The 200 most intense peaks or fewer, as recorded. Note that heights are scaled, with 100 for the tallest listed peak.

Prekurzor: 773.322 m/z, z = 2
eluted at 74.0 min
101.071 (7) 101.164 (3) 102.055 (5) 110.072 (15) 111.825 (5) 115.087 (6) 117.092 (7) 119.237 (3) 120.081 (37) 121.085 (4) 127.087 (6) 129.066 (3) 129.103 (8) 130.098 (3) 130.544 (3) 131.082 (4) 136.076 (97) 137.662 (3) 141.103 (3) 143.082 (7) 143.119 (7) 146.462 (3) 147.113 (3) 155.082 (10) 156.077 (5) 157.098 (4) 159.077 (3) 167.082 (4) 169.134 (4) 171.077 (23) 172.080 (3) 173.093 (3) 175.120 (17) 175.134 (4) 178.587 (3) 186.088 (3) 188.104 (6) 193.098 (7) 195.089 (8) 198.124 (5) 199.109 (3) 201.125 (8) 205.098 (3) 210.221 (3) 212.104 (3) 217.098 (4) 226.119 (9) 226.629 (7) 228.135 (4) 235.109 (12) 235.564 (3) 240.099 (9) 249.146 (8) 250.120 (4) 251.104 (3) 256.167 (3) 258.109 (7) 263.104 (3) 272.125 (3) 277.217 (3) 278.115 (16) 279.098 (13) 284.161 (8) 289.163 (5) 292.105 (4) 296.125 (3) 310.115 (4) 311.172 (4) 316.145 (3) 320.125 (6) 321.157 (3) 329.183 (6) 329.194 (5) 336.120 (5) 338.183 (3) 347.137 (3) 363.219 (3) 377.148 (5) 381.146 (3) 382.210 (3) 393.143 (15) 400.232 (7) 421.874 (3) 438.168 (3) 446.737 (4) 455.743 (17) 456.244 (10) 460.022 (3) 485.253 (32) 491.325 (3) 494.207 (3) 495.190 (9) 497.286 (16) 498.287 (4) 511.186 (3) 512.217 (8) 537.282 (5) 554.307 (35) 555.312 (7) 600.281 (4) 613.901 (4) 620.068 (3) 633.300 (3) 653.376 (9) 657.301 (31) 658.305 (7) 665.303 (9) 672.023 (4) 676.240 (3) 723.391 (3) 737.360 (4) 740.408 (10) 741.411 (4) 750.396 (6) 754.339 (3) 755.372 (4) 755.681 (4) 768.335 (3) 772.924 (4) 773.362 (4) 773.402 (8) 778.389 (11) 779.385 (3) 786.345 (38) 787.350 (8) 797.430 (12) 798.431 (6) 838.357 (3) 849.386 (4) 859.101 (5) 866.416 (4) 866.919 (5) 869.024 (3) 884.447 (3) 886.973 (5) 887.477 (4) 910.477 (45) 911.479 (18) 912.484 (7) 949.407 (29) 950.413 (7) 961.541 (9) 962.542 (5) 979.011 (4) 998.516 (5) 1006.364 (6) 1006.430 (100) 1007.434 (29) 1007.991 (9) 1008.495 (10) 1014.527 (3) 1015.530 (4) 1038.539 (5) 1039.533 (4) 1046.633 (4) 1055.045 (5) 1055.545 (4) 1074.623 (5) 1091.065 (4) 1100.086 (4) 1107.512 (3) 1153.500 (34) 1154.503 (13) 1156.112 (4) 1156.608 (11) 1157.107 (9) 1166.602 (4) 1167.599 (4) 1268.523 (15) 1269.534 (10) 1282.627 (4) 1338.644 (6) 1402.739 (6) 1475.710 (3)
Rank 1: GGYDFGYEGDFYR (confident)
Formula: C72H88N16O23 | Theoretical neutral mass: 1544.6208 Da | Matched intensity: 42% | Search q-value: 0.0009 | Order not shown by the fragments: G1-Y3
Annotation: 175.120 [y(1) +R]; 338.183 [y(2) +Y]; 485.253 [y(3) +F]; 600.281 [y(4) +D]; 657.301 [y(5) +G]; 786.345 [y(6) +E]; 949.407 [y(7) +Y]; 1006.430 [y(8) +G]; 1153.500 [y(9) +F]; 1268.523 [y(10) +D]; 278.115 [b(3) +GGY]; 393.143 [b(4) +D]; 321.157 [y(2)-17]; 768.335 [y(6)-18]; 250.120 [a(3)]; 205.098 [int(FG)]; 235.109 [int(DF-28)]; 251.104 [int(YD-28)]; 263.104 [int(DF)]; 279.098 [int(YD)]; 320.125 [int(DFG)]; 336.120 [int(GYD)]; 102.055 [immonium E]; 120.081 [immonium F]; 136.076 [immonium Y]; 121.085 [immonium F 13C]; 658.305 [y(5) 13C]; 787.350 [y(6) 13C]; 950.413 [y(7) 13C]; 1007.434 [y(8) 13C]; 1154.503 [y(9) 13C]; 1269.534 [y(10) 13C]

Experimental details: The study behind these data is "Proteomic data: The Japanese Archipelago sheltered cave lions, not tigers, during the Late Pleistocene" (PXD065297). Sample conditions: organism: Panthera leo; material: bone; setting: modern museum specimen; extract: ammonium bicarbonate extraction, trypsin digestion. The protein sample was treated with trypsin for digestion. The instrument was Orbitrap Exploris 480, and the fragmentation method was HCD.